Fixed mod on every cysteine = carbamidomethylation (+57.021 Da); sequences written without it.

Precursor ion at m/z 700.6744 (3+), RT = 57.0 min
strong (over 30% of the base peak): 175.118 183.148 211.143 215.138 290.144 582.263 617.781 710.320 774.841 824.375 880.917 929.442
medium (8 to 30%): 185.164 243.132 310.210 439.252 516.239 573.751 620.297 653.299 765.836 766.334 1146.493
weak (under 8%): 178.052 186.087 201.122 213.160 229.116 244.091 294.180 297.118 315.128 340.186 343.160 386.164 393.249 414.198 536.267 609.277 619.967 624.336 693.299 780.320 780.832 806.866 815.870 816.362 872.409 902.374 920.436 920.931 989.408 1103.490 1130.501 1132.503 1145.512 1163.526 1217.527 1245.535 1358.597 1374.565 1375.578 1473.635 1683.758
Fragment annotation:
175.118: y1 +R
290.144: y2 +D
516.239: y4 +PE
1163.526: y9
582.263: y9^2
617.781: y10^2 +A
653.299: y11^2 +A
710.320: y12^2 +N
774.841: y13^2 +E
824.375: y14^2 +V
880.917: y15^2 +L
929.442: y16^2 +P
619.967: y16^3
243.132: b2 +IE
340.186: b3 +P
902.374: y7-17
1145.512: y9-18
1146.493: y9-17
573.751: y9-17^2
1217.527: y10-17
765.836: y13-18^2
766.334: y13-17^2
815.870: y14-17^2
872.409: y15-17^2
920.436: y16-18^2
920.931: y16-17^2
215.138: a2
183.148: PL-28 internal
185.164: LV-28 internal
186.087: NA internal
201.122: VE-28 internal
211.143: PL internal
213.160: LV internal
229.116: VE internal
244.091: EN internal
297.118: ENA-18 internal
310.210: PLV internal
315.128: ENA internal
343.160: VEN internal
386.164: ENAA internal
414.198: VENA internal
439.252: EPLV internal
620.297: y16^3+i
Best hit: IEPLVENAAPFCSRPEDR - very strong
Modifications: only the fixed ones | Molecular formula: C90H142N26O30S | Precursor mass error: -4.4 ppm | Backbone bonds with an ion: 11 of 17 | Protein: DUF262 domain-containing protein (NITMOv2_3340, A0A0K2GFJ8) | Species: Nitrospira moscoviensis | Neutral mass: 2099.001 Da | Order not fixed by the main ion series: I1-E2, P10-R14, P15-E16

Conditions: Taxon: Nitrospira moscoviensis. Sample conditions: run type: fraction series; strain: M-1; genome: NZ_CP011801.1; material: cells; medium: NOB mineral salts medium with nitrite; setting: membrane bioreactor, steady state; extract: soluble protein fraction, high pH reversed-phase fractionated; fraction: high pH fraction 4. Protease for the digest: trypsin. Mass spectrometer used: Q Exactive.